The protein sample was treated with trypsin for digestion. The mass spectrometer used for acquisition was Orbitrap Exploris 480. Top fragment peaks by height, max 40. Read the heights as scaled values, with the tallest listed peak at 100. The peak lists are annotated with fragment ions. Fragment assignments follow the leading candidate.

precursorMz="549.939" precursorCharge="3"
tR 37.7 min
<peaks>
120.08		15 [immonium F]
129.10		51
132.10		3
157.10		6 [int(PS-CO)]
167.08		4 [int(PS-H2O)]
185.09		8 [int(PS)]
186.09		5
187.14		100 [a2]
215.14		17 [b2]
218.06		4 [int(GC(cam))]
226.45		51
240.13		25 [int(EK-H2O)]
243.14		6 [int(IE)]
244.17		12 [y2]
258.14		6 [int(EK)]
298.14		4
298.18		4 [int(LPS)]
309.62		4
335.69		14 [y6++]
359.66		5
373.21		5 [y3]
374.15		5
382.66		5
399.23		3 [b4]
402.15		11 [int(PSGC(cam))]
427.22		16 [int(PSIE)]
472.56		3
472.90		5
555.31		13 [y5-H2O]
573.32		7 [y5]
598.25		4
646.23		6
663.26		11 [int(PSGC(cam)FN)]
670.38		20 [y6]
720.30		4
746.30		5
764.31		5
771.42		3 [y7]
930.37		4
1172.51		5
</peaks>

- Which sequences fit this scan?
  TLPSGC(cam)FNTPSIEKP (prob. 99%)

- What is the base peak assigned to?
  That's a2 at m/z 187.14, in other words the first 2 residues (TL), charge 1+, minus CO.

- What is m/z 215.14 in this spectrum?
  The peak at m/z 215.14 is assigned to b2, which represents the first 2 residues (TL), charge 1+.

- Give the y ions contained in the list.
  y2, y3, y5, y6 and y7.

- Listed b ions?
  b2 and b4.